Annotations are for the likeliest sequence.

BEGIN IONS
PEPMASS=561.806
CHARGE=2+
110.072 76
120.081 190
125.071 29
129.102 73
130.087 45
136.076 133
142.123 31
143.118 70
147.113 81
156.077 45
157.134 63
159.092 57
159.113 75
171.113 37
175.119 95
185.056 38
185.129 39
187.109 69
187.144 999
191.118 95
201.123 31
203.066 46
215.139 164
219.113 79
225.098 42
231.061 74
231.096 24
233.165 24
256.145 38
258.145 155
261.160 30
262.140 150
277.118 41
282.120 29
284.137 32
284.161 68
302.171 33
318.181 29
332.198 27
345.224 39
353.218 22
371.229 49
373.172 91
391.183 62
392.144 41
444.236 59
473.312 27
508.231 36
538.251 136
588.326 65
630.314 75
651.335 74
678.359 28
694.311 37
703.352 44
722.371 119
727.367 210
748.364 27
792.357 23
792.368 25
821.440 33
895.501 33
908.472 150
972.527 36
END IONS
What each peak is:
  147.113 y1 +K
  262.140 y2 +D
  391.183 y3 +E
  538.251 y4 +F
  651.335 y5 +L
  722.371 y6 +A
  821.440 y7 +V
  908.472 y8 +S
  215.139 b2 +TL
  302.171 b3 +S
  129.102 y1-H2O
  130.087 y1-NH3
  373.172 y3-H2O
  284.161 b3-H2O
  187.144 a2
  143.118 internal VA-CO
  157.134 internal AL-CO
  159.113 internal SV-CO
  171.113 internal VA
  185.129 internal AL
  187.109 internal SV
  201.123 internal LS
  233.165 internal LF-CO
  258.145 internal SVA
  261.160 internal LF
  277.118 internal FE
  332.198 internal ALF
  371.229 internal LSVA
  392.144 internal FED
  120.081 imm(F)
Potential peptides:
1. TLSVALFEDK | confident
Elemental formula: C51H83N11O17
Intensity explained: 64%
Backbone bonds with an ion: 8 of 9
Order taken from the database: T1-L2

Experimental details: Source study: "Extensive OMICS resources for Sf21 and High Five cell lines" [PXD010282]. The study's record names Spodoptera frugiperda and Trichoplusia ni. Peptides were produced with trypsin as the protease. Fragments with a clear isotope pattern were recalculated as singly charged ions.